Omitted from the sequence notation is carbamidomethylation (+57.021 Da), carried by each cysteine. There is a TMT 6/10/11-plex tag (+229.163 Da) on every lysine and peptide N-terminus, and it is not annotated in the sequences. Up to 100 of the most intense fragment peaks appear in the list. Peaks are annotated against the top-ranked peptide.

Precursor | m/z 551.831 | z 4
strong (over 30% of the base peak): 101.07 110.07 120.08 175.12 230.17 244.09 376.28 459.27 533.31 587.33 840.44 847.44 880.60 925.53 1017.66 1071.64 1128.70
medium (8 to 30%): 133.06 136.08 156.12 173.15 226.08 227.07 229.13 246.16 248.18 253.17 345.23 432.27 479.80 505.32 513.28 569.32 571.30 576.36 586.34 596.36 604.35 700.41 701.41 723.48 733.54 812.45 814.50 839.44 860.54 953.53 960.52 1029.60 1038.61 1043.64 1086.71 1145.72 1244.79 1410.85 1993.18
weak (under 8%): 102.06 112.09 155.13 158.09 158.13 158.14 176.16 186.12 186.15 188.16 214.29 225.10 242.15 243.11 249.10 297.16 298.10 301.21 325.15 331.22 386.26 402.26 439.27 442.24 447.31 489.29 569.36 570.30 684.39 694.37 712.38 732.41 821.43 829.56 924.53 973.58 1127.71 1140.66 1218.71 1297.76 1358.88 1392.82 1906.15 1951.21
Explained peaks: y1 +K = 376.28; y2 +K = 733.54; y3 +F = 880.60; y4 +H = 1017.66; y5 +Q = 1145.72; y6 +V = 1244.79; b1 +T = 331.22; b2 +T = 432.27; b3 +T = 533.31; b4 +A = 604.35; b5 +Q = 732.41; b6 +D = 847.44; b7 +L = 960.52; y5-NH3 = 1128.70; b4-H2O = 586.34; a3 = 505.32; a4 = 576.36; imm Q = 101.07; imm H = 110.07; imm F = 120.08; intact tag = 230.17
Peptide: TTTAQDLVQHFKK - firm, 99%
Chemical formula: C91[13C]12H169N22[15N]3O27
Calculated monoisotopic mass: 2203.2933 Da
Explained intensity: 41%
Bonds covered: 12 of 12
Protein match: Serine/threonine-protein kinase SMG1 (SMG1, Q96Q15)
Location: 1456-1468
Taxon: Homo sapiens
Order not fixed by the main ion series: none

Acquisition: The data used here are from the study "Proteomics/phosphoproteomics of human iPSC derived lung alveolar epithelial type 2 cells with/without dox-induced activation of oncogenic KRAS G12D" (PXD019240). The origin of the sample is Homo sapiens. The sample: strain: iPSC line with NKX2-1 GFP and SFTPC tdTomato reporters; material: iPSC-derived alveolar epithelial type 2 cells; genotype: doxycycline-inducible KRAS G12D in AAVS1; extract: whole proteome; tmt mix: doxycycline vs vehicle. Digestion enzyme: trypsin. The data come from Q Exactive HF-X. Note that fragments of known charge are reported as if singly charged.